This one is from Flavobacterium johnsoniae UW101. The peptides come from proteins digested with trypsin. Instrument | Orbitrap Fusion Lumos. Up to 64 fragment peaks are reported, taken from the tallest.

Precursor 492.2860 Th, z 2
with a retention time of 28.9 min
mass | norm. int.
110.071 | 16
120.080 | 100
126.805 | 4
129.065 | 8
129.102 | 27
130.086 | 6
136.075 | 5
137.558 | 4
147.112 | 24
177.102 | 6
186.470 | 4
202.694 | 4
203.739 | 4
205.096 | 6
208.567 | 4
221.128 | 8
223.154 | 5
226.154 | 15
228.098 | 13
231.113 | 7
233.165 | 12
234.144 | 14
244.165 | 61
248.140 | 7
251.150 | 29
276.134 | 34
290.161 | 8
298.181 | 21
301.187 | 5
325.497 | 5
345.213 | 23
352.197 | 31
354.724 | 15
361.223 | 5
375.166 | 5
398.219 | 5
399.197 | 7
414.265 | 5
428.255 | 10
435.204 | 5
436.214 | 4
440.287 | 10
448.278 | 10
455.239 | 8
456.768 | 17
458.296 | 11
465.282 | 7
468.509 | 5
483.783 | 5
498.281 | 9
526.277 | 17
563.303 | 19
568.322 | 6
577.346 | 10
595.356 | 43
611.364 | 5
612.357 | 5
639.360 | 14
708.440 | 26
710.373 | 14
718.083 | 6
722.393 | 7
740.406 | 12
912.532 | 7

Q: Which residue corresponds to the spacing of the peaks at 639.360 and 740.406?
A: The spacing of 101.046 matches threonine (T), whose residue mass is 101.048.

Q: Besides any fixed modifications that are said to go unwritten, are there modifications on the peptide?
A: The answer is no.

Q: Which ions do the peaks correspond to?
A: 147.112 is y1; 244.165 is y2; 345.213 is y3; 458.296 is y4; 595.356 is y5; 298.181 is y5^2; 708.440 is y6; 354.724 is y6^2; 428.255 is y7^2; 912.532 is y8; 456.768 is y8^2; 129.065 is b2; 276.134 is b3; 526.277 is b5; 639.360 is b6; 740.406 is b7; 129.102 is y1-H2O; 130.086 is y1-NH3; 226.154 is y2-H2O; 440.287 is y4-H2O; 577.346 is y5-H2O; 722.393 is b7-H2O; 248.140 is a3; 498.281 is a5; 611.364 is a6; 177.102 is int. GF-CO; 205.096 is int. GF; 223.154 is int. IH-CO; 251.150 is int. IH; 352.197 is int. HLT; 398.219 is int. FIH; 455.239 is int. GFIH; 465.282 is int. IHLT; 110.071 is immonium H; 120.080 is immonium F

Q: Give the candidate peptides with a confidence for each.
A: AGFIHLTPK [99%]

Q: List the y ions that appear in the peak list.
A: y1, y2, y3, y4, y5, y6, y7 and y8.

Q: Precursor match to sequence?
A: By calculation the m/z is 492.2873, which means an error of -2.6 ppm.

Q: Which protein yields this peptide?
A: Hypothetical lipoprotein (Fjoh_3273, A5FET4), residues 176 to 184.

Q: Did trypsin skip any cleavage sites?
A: Zero.